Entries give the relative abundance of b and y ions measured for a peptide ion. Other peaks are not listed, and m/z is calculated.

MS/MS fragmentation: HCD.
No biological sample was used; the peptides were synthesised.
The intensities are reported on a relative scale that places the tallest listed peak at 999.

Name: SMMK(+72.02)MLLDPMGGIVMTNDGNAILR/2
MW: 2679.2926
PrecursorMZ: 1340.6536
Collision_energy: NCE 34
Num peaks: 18
175.119 333 y1
219.080 241 b2
288.203 119 y2
350.120 81 b3
401.287 86 y3
550.236 436 b4
643.389 964 y6
681.277 169 b5
758.416 111 y7
872.458 166 y8
973.506 181 y9
1104.547 331 y10
1203.615 220 y11
1430.742 220 y14
1561.782 91 y15
1658.835 999 y16
1773.862 197 y17
1886.946 90 y18

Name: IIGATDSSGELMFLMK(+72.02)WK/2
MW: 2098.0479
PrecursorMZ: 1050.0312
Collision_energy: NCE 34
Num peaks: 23
147.113 221 y1
227.175 725 b2
284.197 988 b3
333.192 836 y2
355.234 130 b4
456.282 135 b5
533.308 999 y3
571.309 87 b6
658.341 44 b7
664.349 924 y4
777.433 597 y5
924.501 672 y6
931.437 65 b10
1055.542 539 y7
1168.626 396 y8
1297.668 149 y9
1354.690 390 y10
1435.714 45 b14
1441.722 326 y11
1528.754 312 y12
1643.781 196 y13
1744.828 176 y14
1872.887 131 y16

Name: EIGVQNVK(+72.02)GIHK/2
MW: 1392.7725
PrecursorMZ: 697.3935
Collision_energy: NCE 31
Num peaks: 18
147.113 762 y1
243.134 387 b2
284.172 515 y2
300.155 546 b3
377.235 82 y6++
454.277 292 y4
527.282 20 b5
576.330 546 y10++
624.341 9 b11++
632.872 30 y11++
641.325 62 b6
654.393 369 y5
753.462 153 y6
867.505 999 y7
995.563 487 y8
1094.632 107 y9
1151.653 216 y10
1247.674 29 b11

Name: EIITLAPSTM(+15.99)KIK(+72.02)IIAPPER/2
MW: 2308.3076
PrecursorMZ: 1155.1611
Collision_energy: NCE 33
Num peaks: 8
175.119 250 y1
243.134 90 b2
498.267 999 y4
569.304 354 y5
682.388 185 y6
795.472 161 y7
995.588 75 y8
1108.672 61 y9

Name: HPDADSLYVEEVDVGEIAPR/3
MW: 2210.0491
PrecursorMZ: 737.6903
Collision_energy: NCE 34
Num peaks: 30
175.119 244 y1
235.119 143 b2
272.172 377 y2
343.209 297 y3
350.146 22 b3
450.198 142 b8++
456.293 288 y4
499.733 135 b9++
536.210 40 b5
564.254 67 b10++
585.336 214 y5
607.307 19 y11++
623.242 93 b6
628.775 29 b11++
642.357 999 y6
736.326 558 b7
741.425 526 y7
856.452 828 y8
899.389 883 b8
955.521 364 y9
970.450 68 b18++
998.458 451 b9
1037.502 23 y19++
1084.563 281 y10
1127.500 198 b10
1213.606 253 y11
1256.543 208 b11
1312.674 62 y12
1355.611 23 b12
1470.638 82 b13

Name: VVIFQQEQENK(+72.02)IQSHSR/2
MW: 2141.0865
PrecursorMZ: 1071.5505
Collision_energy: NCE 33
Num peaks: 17
175.119 235 y1
199.144 999 b2
262.151 323 y2
312.228 448 b3
399.210 302 y3
486.242 754 y4
614.300 872 y5
727.385 401 y6
915.940 126 y14++
927.501 254 y7
1041.544 615 y8
1170.586 610 y9
1298.645 758 y10
1427.687 718 y11
1555.746 488 y12
1683.804 270 y13
1830.873 243 y14

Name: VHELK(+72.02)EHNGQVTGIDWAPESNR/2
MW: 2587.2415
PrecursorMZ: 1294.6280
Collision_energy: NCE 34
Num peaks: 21
175.119 301 y1
237.135 500 b2
366.177 755 b3
376.194 149 y3
479.261 232 b4
602.289 880 y5
673.326 406 y6
679.377 249 b5
808.420 383 b6
859.406 999 y7
945.479 154 b7
974.433 395 y8
1059.522 195 b8
1144.538 251 y10
1244.602 182 b10
1245.586 528 y11
1344.654 255 y12
1529.734 245 y14
1643.777 291 y15
1729.850 131 b15
1780.836 314 y16

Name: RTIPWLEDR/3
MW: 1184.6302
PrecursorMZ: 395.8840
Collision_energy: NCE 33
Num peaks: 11
175.119 518 y1
258.156 165 b2
290.146 287 y2
327.690 13 b5++
371.240 999 b3
419.188 429 y3
468.293 63 b4
532.273 458 y4
654.372 172 b5
718.352 151 y5
815.405 17 y6

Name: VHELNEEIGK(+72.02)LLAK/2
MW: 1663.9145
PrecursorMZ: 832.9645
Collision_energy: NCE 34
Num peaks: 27
147.113 170 y1
218.150 228 y2
237.135 999 b2
331.234 185 y3
366.177 800 b3
444.318 172 y4
479.261 100 b4
593.304 55 b5
611.309 55 b10++
644.434 69 y5
667.851 15 b11++
701.456 246 y6
722.347 90 b6
724.393 17 b12++
783.430 245 y13++
814.540 151 y7
851.389 140 b7
943.582 114 y8
964.473 119 b8
1021.495 78 b9
1072.625 119 y9
1186.668 230 y10
1221.611 177 b10
1299.752 276 y11
1334.695 103 b11
1428.794 404 y12
1447.779 21 b12

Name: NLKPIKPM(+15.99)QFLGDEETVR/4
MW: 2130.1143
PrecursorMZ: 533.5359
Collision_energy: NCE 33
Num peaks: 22
175.119 511 y1
188.121 35 y3++
228.134 309 b2
274.187 258 y2
356.207 20 b9+++
356.229 78 b3
375.235 999 y3
453.282 14 b4
469.778 17 b8++
504.278 837 y4
566.366 103 b5
597.293 100 y10++
607.342 336 b10++
633.320 367 y5
663.884 35 b11++
692.394 16 b12++
694.461 25 b6
748.347 137 y6
749.908 136 b13++
805.369 466 y7
814.429 50 b14++
938.549 14 b8